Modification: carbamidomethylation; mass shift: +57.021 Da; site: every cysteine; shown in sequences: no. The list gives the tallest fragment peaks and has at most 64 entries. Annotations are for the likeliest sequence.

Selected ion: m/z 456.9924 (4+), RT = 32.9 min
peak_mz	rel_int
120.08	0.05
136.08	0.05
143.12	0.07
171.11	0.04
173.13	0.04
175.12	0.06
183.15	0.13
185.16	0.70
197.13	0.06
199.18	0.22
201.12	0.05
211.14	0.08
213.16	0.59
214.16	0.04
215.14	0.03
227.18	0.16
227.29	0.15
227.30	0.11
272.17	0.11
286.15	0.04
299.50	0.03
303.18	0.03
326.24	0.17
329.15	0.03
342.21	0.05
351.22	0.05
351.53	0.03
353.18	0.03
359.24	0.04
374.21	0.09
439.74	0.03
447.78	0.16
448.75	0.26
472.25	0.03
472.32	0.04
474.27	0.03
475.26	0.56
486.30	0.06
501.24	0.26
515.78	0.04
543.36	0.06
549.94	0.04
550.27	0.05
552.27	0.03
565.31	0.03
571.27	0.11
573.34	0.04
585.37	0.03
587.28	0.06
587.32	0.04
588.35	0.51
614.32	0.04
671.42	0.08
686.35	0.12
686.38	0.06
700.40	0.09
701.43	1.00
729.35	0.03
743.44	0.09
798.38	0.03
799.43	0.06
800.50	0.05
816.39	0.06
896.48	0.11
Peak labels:
ion	m/z
y4	472.25
y5	587.28
y6	686.35
y7	799.43
y8	896.48
y8²⁺	448.75
y8³⁺	299.50
b2	286.15
b4	501.24
b5	614.32
b6	729.35
b7	816.39
y8-H2O²⁺	439.74
b7-H2O	798.38
Peptide matches:
1) RETNLDSLPLVDTHSK (0.99)
Calculated monoisotopic mass: 1823.9377 Da | Intensity explained: 15% | Bond coverage: 10 of 15 | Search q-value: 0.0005 | Protein's organism: Homo sapiens | Precursor neutral mass: 1823.940 Da

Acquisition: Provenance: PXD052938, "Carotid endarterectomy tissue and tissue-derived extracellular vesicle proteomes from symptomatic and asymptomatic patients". Sample from Homo sapiens. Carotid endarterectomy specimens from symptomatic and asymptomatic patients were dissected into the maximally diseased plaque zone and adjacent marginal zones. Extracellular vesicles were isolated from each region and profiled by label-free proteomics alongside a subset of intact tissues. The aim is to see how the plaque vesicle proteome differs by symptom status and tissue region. The sample was digested using trypsin. Acquisition: HCD on Orbitrap Exploris 480.